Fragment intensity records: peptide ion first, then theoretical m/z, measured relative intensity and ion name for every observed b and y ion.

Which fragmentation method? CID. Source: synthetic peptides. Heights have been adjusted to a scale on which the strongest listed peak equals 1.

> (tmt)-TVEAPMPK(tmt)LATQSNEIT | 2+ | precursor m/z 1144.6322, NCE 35
| 331.218 | 0.010 | b1,
| 430.286 | 0.040 | b2,
| 559.329 | 0.190 | b3,
| 630.366 | 0.190 | b4,
| 656.889 | 0.020 | b8^2+,
| 713.431 | 0.060 | b9^2+,
| 715.906 | 0.020 | y11^2+,
| 727.419 | 0.040 | b5,
| 748.949 | 0.070 | b10^2+,
| 792.373 | 0.020 | y7,
| 799.473 | 0.060 | b11^2+,
| 858.459 | 0.160 | b6,
| 863.411 | 0.150 | y8,
| 865.471 | 0.010 | y14^2+,
| 907.018 | 0.090 | b13^2+,
| 929.993 | 0.020 | y15^2+,
| 955.512 | 0.100 | b7,
| 964.040 | 0.160 | b14^2+,
| 976.495 | 0.010 | y9,
| 979.527 | 0.030 | y16^2+,
| 1028.561 | 0.740 | b15^2+,
| 1085.103 | 1.000 | b16^2+,
| 1312.770 | 0.060 | b8,
| 1333.752 | 0.010 | y10,
| 1425.854 | 0.050 | b9,
| 1430.805 | 0.230 | y11,
| 1496.891 | 0.040 | b10,
| 1597.939 | 0.020 | b11,
| 1658.898 | 0.140 | y13,
| 1729.936 | 0.050 | y14,
| 1858.978 | 0.020 | y15,
| 1958.047 | 0.010 | y16

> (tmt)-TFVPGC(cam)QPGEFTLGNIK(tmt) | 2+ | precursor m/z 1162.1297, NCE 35
| 331.218 | 0.020 | b1,
| 376.276 | 0.060 | y1,
| 478.286 | 0.220 | b2,
| 489.360 | 0.020 | y2,
| 577.355 | 0.460 | b3,
| 603.403 | 0.020 | y3,
| 660.424 | 0.090 | y4,
| 731.429 | 0.020 | b5,
| 773.508 | 0.060 | y5,
| 825.430 | 0.010 | y13^2+,
| 873.956 | 0.210 | y14^2+,
| 874.556 | 0.110 | y6,
| 891.460 | 0.060 | b6,
| 923.490 | 0.030 | y15^2+,
| 1019.518 | 0.200 | b7,
| 1021.624 | 0.130 | y7,
| 1116.571 | 0.030 | b8,
| 1207.688 | 0.030 | y9,
| 1302.635 | 0.070 | b10,
| 1304.741 | 0.470 | y10,
| 1432.800 | 0.050 | y11,
| 1449.703 | 0.040 | b11,
| 1550.751 | 0.020 | b12,
| 1592.830 | 0.030 | y12,
| 1649.852 | 0.040 | y13,
| 1663.835 | 0.060 | b13,
| 1720.857 | 0.020 | b14,
| 1746.905 | 1.000 | y14,
| 1834.900 | 0.040 | b15,
| 1845.973 | 0.050 | y15,
| 1947.984 | 0.060 | b16,
| 1993.042 | 0.030 | y16

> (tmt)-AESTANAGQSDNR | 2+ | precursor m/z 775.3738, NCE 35
| 289.162 | 0.490 | y2,
| 301.207 | 0.120 | b1,
| 404.189 | 0.030 | y3,
| 430.250 | 0.210 | b2,
| 431.194 | 0.030 | y8^2+,
| 491.221 | 0.050 | y4,
| 517.282 | 0.100 | b3,
| 618.330 | 0.120 | b4,
| 619.279 | 0.020 | y5,
| 676.301 | 0.150 | y6,
| 689.367 | 0.200 | b5,
| 747.338 | 0.330 | y7,
| 803.410 | 0.190 | b6,
| 861.381 | 0.180 | y8,
| 874.447 | 0.210 | b7,
| 931.468 | 0.050 | b8,
| 932.418 | 0.120 | y9,
| 1033.466 | 0.160 | y10,
| 1059.527 | 0.140 | b9,
| 1120.498 | 0.260 | y11,
| 1146.559 | 0.020 | b10,
| 1249.540 | 0.120 | y12,
| 1261.586 | 1.000 | b11,
| 1375.629 | 0.110 | b12

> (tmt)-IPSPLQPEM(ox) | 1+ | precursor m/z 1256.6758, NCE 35
| 392.149 | 0.050 | y3,
| 520.207 | 0.020 | y4,
| 527.339 | 0.070 | b3,
| 730.344 | 0.140 | y6,
| 737.476 | 0.170 | b5,
| 865.534 | 1.000 | b6,
| 914.429 | 0.630 | y8,
| 962.587 | 0.020 | b7,
| 1091.630 | 0.300 | b8

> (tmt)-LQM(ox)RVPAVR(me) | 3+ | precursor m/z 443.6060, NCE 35
| 144.605 | 0.020 | y2^2+,
| 189.135 | 0.430 | y1,
| 228.650 | 0.200 | y4^2+,
| 278.184 | 0.020 | y5^2+,
| 288.203 | 0.040 | y2,
| 343.254 | 0.200 | b1,
| 356.235 | 0.560 | y6^2+,
| 359.240 | 0.080 | y3,
| 387.728 | 0.460 | b4^2+,
| 429.753 | 0.040 | y7^2+,
| 437.263 | 0.160 | b5^2+,
| 456.293 | 1.000 | y4,
| 471.313 | 0.280 | b2,
| 485.789 | 0.020 | b6^2+,
| 493.782 | 0.060 | y8^2+,
| 521.307 | 0.290 | b7^2+,
| 555.361 | 0.810 | y5,
| 570.842 | 1.000 | b8^2+,
| 618.348 | 0.050 | b3